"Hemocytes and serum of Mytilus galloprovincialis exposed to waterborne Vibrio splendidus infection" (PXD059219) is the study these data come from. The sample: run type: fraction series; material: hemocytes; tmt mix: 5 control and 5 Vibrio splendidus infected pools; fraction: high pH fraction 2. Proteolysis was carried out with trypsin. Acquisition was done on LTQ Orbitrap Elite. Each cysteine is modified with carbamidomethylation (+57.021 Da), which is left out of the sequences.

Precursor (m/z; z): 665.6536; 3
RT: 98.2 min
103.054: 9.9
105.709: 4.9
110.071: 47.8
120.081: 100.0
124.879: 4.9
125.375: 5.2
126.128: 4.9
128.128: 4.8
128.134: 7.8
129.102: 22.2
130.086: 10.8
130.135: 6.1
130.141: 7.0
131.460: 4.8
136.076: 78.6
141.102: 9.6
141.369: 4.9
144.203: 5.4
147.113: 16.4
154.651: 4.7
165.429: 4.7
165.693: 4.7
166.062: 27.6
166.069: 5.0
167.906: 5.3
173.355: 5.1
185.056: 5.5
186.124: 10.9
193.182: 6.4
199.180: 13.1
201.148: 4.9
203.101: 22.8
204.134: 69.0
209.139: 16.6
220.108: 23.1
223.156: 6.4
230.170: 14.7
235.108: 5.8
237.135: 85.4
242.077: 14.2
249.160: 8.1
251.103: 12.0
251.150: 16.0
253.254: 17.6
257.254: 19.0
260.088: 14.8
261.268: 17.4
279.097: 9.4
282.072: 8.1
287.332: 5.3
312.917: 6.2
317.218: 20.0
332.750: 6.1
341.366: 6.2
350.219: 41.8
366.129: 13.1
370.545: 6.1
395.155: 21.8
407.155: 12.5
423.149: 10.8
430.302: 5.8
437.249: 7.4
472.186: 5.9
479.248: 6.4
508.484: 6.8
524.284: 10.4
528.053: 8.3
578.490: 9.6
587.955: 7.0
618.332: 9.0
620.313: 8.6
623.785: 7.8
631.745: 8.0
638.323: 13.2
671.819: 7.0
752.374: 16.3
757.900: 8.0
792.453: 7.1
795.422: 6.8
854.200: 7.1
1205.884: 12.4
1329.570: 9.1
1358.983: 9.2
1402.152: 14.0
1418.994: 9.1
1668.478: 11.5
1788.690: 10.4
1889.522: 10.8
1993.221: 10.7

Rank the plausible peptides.
VHLSSNNEDFGSDYIIGK
Confidence: confident

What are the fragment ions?
120.081 imm F
237.135 b(2)
136.076 imm Y
204.134 y(2)
110.071 imm H
350.219 b(3)
129.102 y(1)-18
317.218 y(3)
209.139 a(2)
147.113 y(1)
752.374 b(7)
251.150 internal-HL
260.088 internal-GSD
242.077 internal-GSD-18
638.323 b(6)
366.129 internal-SDY
407.155 internal-DFGS
251.103 internal-DY-28
186.124 y(2)-18
423.149 internal-GSDY
130.086 y(1)-17
524.284 b(5)
279.097 internal-DY
620.313 b(6)-18
437.249 b(4)
795.422 y(7)
223.156 internal-HL-28
430.302 y(4)

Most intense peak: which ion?
That's imm F at m/z 120.081, in other words the immonium ion of phenylalanine.